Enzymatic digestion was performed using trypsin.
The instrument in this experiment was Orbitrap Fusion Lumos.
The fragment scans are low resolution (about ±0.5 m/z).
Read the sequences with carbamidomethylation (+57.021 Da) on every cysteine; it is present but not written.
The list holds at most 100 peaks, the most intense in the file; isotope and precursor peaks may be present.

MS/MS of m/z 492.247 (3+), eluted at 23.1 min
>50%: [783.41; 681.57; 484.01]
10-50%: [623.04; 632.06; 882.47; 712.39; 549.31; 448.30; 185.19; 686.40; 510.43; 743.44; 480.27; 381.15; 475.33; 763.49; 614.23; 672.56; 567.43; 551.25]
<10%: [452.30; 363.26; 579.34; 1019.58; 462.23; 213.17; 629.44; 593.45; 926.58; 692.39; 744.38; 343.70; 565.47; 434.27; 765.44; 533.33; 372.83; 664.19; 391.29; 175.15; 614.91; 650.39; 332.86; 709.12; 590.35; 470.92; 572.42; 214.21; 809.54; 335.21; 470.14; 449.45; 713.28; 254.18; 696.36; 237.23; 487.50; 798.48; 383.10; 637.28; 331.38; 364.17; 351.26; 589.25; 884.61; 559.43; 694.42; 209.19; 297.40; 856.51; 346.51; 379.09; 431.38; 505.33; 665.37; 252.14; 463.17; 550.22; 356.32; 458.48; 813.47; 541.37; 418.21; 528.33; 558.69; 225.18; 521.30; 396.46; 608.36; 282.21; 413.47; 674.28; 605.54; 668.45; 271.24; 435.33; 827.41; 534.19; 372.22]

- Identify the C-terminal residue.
  R, that is, arginine.

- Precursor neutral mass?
  Multiplying (m/z − 1.00728) by 3 gives a neutral mass of 1473.719 Da.

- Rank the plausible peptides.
  LVENHVAYTGSER
Assignment confidence: confident, 99%

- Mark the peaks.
  y1 = 175.15, y3 = 391.29, y4 = 448.30, y5 = 549.31, y6 = 712.39, y7 = 783.41, y8 = 882.47, y9 = 1019.58, y9^2 = 510.43, y10^2 = 567.43, y11^2 = 632.06, y12^2 = 681.57, b2 = 213.17, b5 = 593.45, b6 = 692.39, b7 = 763.49, b8 = 926.58, y11-H2O^2 = 623.04, y12-H2O^2 = 672.56, a2 = 185.19, y4 M+1 = 449.45, y5 M+1 = 550.22, y6 M+1 = 713.28

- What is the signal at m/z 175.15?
  The peak at m/z 175.15 comes from y1, that is, the last residue (R), charge 1+.

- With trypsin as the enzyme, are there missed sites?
  There are none.

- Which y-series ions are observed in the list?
  y1, y3, y4, y5, y6, y7, y8, y9, y10, y11 and y12.